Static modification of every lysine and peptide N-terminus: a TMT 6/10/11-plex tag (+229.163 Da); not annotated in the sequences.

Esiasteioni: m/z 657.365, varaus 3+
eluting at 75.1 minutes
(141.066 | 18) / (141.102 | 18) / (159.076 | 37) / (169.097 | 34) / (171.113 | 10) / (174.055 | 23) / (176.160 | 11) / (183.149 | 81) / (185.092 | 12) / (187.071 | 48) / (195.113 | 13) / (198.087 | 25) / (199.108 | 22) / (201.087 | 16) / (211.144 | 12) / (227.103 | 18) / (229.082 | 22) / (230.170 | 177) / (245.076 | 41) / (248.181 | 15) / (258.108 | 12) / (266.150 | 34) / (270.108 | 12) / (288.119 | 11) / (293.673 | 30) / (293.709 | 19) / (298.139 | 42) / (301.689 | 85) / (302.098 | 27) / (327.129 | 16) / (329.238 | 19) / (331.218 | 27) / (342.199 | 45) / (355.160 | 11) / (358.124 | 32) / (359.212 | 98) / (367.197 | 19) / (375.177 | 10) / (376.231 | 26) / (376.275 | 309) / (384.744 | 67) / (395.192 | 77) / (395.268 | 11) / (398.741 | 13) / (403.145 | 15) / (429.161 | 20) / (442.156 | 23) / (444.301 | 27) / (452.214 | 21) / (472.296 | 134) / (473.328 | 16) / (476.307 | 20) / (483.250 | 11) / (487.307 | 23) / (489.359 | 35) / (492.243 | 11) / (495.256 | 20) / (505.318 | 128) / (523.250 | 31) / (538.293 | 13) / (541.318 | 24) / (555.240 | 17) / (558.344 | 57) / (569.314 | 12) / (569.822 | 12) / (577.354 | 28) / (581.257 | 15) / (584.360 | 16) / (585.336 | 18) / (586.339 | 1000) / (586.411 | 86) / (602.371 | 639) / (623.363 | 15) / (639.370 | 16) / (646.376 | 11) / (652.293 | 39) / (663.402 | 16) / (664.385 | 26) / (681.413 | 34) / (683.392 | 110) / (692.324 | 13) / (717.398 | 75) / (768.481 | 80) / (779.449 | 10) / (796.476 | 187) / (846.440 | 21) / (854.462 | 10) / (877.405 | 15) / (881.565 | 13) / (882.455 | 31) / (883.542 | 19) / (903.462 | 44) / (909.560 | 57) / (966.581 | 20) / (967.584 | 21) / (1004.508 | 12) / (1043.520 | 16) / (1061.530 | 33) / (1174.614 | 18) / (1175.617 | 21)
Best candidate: ELNPILGTGEDPEK
Chance of being right: 0.99
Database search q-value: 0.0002 | Precursor neutral mass: 1969.073 Da
Ions assigned:
141.066,int GT-H2O
159.076,int GT
171.113,int LG
183.149,int PI-CO
187.071,int GE
199.108,int PE-CO
211.144,int PI
227.103,int PE
230.170,tag ion
245.076,int ED
270.108,int TGE-H2O
288.119,int TGE
301.689,y3^2
302.098,int GED
331.218,a1
359.212,b1
376.275,y1
403.145,int TGED
444.301,a2
472.296,b2
487.307,y2-H2O
505.318,y2
558.344,a3
569.314,b3-NH3
584.360,y3-H2O
586.339,b3
602.371,y3
683.392,b4
717.398,y4
768.481,a5
779.449,b5-NH3
796.476,b5
846.440,y5
881.565,a6
903.462,y6
909.560,b6
966.581,b7
967.584,b7+i
1004.508,y7
1043.520,y8-H2O
1061.530,y8
1174.614,y9
1175.617,y9+i

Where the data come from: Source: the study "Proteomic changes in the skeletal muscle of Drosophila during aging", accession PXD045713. The sample originates from Drosophila melanogaster. The peptides result from digestion with trypsin. The mass spectrometer used was Orbitrap Fusion, with HCD as the fragmentation method.